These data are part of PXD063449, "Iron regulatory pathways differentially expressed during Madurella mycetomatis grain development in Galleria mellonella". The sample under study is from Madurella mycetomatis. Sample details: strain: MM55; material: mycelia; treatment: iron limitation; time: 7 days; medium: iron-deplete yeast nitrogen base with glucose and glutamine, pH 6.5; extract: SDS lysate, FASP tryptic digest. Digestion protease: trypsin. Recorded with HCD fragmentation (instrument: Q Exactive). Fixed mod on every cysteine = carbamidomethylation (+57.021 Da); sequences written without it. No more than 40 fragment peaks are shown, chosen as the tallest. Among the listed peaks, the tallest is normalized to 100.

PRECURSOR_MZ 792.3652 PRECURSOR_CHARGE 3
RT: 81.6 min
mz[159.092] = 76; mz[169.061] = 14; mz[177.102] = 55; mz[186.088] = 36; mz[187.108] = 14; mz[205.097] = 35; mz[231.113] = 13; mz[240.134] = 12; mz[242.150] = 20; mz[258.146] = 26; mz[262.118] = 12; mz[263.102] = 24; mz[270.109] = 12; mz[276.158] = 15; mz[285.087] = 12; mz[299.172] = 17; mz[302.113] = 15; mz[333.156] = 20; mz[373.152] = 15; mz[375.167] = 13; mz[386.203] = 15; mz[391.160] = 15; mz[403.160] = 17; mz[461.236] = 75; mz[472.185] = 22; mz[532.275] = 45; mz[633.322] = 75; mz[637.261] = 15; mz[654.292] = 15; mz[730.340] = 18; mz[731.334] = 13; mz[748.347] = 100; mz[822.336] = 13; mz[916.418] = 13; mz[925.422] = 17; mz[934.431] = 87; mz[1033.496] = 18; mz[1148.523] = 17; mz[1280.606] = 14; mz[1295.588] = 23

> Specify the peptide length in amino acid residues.
Length: 21 residues.

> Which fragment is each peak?
276.16 y2 +EK | 461.24 y4 +GQ | 532.28 y5 +A | 633.32 y6 +T | 748.35 y7 +D | 934.43 y8 +W | 1033.50 y9 +V | 1148.52 y10 +D | 1295.59 y11 +F | 205.10 b2 +GF | 654.29 b6 | 258.15 y2-18 | 386.20 y3-18 | 730.34 y7-18 | 916.42 y8-18 | 375.17 b4-18 | 637.26 b6-17 | 822.34 b8-17 | 177.10 a2 | 186.09 internal-GQ | 242.15 internal-QI | 262.12 internal-NF | 263.10 internal-FD | 299.17 internal-GQI | 302.11 internal-WD | 333.16 internal-FGQ | 391.16 internal-QFD | 403.16 internal-WDT | 159.09 imm. W

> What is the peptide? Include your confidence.
- GFSTNFGQIQFDVWDTAGQEK (confidence 0.90)

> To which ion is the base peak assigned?
m/z 748.347 is labelled y7, which refers to the last 7 residues (DTAGQEK), charge 1+.

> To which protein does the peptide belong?
GTP-binding nuclear protein (MMYC01_207430, A0A175VUN5), residues 49 to 69.

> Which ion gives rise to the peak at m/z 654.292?
The signal at m/z 654.292 corresponds to b6, namely the first 6 residues (GFSTNF), charge 1+.

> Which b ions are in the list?
b2 and b6.